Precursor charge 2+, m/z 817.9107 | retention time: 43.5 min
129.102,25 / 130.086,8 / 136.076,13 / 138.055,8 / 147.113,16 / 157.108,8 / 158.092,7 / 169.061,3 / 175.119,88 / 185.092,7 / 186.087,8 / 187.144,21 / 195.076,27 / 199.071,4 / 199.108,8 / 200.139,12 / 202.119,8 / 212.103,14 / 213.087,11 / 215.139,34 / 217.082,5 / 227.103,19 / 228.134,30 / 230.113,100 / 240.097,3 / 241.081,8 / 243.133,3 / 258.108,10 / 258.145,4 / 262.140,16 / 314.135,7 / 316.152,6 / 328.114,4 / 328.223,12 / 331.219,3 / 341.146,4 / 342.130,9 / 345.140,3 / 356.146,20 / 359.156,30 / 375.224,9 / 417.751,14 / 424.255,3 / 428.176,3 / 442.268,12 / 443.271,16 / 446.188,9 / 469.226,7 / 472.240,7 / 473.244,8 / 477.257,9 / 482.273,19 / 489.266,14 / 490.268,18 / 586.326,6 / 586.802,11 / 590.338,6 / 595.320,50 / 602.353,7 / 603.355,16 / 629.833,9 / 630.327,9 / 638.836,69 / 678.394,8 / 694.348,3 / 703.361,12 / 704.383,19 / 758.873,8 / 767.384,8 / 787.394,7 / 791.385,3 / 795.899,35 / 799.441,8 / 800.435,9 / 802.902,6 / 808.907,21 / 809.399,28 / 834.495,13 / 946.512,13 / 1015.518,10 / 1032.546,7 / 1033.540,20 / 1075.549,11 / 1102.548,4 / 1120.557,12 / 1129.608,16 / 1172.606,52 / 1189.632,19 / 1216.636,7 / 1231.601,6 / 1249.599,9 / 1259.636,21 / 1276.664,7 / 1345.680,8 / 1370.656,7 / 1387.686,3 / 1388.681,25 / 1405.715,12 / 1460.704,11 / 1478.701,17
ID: TQESPEELNLYRR, 99%
Formula: C69H111N21O25 | Monoisotopic mass: 1633.8060 Da | Mass error: +0.5 ppm | Explained intensity: 67% | Bond coverage: 8 of 12 | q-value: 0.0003 | Residues the ladder does not order: P5-E6, L8-Y11
Assigned peaks: 175.119 is y1+ | 331.219 is y2+ | 834.495 is y6+ | 417.751 is y6++ | 482.273 is y7++ | 1189.632 is y9+ | 595.320 is y9++ | 1276.664 is y10+ | 638.836 is y10++ | 1405.715 is y11+ | 703.361 is y11++ | 767.384 is y12++ | 230.113 is b2+ | 359.156 is b3+ | 446.188 is b4+ | 1460.704 is b12+ | 157.108 is y1-H2O+ | 158.092 is y1-NH3+ | 477.257 is y3-NH3+ | 590.338 is y4-NH3+ | 704.383 is y5-NH3+ | 946.512 is y7-NH3+ | 1075.549 is y8-NH3+ | 1172.606 is y9-NH3+ | 586.802 is y9-NH3++ | 1259.636 is y10-NH3+ | 629.833 is y10-H2O++ | 630.327 is y10-NH3++ | 1387.686 is y11-H2O+ | 1388.681 is y11-NH3+ | 694.348 is y11-H2O++ | 758.873 is y12-NH3++ | 212.103 is b2-H2O+ | 213.087 is b2-NH3+ | 341.146 is b3-H2O+ | 342.130 is b3-NH3+ | 428.176 is b4-H2O+ | 202.119 is a2+ | 808.907 is p-H2O++ | 809.399 is p-NH3++ | 185.092 is SP internal | 199.071 is ES-H2O internal | 199.108 is PE-CO internal | 200.139 is LN-CO internal | 215.139 is EL-CO internal | 217.082 is ES internal | 227.103 is PE internal | 228.134 is LN internal | 240.097 is QE-H2O internal | 243.133 is EL internal | 258.108 is QE internal | 314.135 is ESP internal | 345.140 is QES internal | 356.146 is PEE internal | 469.226 is PEEL internal | 136.076 is imm Y

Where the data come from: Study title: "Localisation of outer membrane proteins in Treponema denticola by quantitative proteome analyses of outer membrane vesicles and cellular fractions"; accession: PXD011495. Sample from Treponema denticola ATCC 35405. Recorded for this sample: strain: ATCC 35405. The enzyme used for digestion was trypsin. The mass spectrometer was Q Exactive.